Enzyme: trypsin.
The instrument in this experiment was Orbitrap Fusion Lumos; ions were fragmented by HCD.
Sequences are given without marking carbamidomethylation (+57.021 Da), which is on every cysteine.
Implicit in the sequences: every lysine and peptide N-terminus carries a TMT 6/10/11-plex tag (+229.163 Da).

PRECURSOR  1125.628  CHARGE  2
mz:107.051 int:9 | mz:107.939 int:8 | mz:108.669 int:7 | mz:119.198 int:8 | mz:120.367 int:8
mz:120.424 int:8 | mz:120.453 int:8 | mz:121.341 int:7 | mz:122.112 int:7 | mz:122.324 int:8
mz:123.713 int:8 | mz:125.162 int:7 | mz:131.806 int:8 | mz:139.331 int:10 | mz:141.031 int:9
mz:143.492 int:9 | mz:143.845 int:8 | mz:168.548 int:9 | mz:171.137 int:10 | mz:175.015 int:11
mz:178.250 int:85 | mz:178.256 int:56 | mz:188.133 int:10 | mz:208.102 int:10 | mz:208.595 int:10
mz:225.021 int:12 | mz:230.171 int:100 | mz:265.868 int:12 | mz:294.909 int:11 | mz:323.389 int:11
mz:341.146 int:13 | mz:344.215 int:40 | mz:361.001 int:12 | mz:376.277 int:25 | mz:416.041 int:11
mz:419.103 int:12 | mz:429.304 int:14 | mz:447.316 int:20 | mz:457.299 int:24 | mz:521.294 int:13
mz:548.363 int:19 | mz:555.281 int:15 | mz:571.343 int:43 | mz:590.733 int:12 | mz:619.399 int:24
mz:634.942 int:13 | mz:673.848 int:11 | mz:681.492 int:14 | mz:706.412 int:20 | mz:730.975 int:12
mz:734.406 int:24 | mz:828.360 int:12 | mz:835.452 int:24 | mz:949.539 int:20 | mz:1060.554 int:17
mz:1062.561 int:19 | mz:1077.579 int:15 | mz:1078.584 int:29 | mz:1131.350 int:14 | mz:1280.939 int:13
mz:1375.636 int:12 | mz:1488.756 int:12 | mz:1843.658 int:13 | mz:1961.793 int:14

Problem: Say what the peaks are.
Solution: 376.277 [y1]; 447.316 [y2]; 548.363 [y3]; 619.399 [y4]; 344.215 [b1]; 457.299 [b2]; 571.343 [b3]; 734.406 [b4]; 835.452 [b5]; 1077.579 [b7]; 1060.554 [b7-NH3]; 429.304 [a2]; 706.412 [a4]; 341.146 [internal-EPN]; 555.281 [internal-PNETL]; 230.171 [whole tag]

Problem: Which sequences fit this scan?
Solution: NLNYTLEPNETLATAK, probability 0.99

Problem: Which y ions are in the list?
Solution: y1, y2, y3 and y4.

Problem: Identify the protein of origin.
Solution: Rubrerythrin (Dhaf_2304, B8FTA1), residues 54 to 69.